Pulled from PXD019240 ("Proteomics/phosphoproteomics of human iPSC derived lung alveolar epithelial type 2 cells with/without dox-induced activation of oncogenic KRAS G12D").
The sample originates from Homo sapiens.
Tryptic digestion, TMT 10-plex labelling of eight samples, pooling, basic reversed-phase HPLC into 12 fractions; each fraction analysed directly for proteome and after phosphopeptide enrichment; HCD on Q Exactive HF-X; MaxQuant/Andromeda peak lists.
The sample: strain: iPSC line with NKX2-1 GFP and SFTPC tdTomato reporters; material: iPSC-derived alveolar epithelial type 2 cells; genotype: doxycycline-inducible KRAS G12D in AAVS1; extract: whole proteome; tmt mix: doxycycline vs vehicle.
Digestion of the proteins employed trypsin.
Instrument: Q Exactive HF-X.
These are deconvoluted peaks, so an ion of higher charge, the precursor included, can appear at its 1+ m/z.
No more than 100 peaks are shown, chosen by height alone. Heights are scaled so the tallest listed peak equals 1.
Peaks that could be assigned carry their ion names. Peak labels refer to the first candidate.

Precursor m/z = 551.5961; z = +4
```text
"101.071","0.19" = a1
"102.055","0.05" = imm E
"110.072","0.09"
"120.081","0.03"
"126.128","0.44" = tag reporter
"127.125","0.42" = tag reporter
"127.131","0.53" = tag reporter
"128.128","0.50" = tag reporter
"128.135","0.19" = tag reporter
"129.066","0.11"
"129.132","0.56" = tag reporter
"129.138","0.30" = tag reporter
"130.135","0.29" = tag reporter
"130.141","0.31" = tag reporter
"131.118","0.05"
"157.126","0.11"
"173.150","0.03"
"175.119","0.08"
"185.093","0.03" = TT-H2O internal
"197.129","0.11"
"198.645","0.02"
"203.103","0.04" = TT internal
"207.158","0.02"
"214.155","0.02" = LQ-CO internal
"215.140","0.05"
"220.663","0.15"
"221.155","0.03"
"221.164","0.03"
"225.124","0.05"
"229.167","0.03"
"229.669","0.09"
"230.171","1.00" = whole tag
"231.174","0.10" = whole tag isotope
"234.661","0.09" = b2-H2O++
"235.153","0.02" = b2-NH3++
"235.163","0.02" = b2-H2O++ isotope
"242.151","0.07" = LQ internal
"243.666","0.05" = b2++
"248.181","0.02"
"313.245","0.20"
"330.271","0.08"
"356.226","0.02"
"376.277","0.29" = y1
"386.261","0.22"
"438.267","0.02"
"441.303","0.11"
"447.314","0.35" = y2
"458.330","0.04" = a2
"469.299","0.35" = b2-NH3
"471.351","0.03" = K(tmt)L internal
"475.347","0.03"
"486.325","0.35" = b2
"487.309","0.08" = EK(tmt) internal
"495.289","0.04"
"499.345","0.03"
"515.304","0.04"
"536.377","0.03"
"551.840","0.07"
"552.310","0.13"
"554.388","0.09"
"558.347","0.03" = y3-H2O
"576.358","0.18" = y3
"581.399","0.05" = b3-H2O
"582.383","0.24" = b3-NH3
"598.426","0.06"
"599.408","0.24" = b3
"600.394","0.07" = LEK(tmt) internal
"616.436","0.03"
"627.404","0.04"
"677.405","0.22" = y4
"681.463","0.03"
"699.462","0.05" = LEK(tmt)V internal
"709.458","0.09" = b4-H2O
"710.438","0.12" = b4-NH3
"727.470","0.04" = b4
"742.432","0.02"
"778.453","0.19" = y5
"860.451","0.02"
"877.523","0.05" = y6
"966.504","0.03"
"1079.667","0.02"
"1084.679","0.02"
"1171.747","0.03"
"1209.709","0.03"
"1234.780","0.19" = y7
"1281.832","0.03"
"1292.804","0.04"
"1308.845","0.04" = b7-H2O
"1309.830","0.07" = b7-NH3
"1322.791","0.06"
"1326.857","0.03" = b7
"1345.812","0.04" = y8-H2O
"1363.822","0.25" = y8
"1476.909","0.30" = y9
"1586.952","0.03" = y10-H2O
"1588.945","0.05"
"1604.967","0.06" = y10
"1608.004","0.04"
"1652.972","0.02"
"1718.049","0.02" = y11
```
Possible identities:
1. QK(tmt)LQLEK(tmt)VTTEAK(tmt) [secure]
Elemental formula: C90[13C]12H178N21[15N]3O28 | Calculated mass: 2202.3556 Da | Error: -0.1 ppm | Share of listed intensity explained: 77% | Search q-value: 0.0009 | Precursor neutral mass: 2202.355 Da | Order not fixed by the main ion series: Q1-K2